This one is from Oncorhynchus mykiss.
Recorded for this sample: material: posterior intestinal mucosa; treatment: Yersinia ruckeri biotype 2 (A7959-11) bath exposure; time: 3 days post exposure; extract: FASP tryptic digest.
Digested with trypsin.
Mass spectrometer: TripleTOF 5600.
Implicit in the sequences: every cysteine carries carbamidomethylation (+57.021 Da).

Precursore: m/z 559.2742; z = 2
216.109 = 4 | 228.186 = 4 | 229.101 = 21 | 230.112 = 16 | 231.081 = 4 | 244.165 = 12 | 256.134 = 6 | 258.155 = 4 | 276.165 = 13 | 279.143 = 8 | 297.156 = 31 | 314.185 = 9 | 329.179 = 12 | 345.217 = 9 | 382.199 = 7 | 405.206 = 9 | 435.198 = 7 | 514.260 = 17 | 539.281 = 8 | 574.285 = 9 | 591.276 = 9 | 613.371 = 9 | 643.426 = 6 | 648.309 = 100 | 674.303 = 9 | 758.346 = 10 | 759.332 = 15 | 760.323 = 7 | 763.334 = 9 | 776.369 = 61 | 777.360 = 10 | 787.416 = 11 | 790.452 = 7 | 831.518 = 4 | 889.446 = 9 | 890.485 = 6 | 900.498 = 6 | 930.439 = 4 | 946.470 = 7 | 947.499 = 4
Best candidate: GNGLQGWETR - 0.99
Cleavages seen: 7 of 9 | Neutral mass: 1116.534 Da | Residues whose order the peaks leave open: G1-N2, T9-R10
Peak annotations: 276.165 y2+ +TR, 405.206 y3+ +E, 591.276 y4+ +W, 648.309 y5+ +G, 776.369 y6+ +Q, 889.446 y7+ +L, 946.470 y8+ +G, 258.155 y2-H2O+, 758.346 y6-H2O+, 759.332 y6-NH3+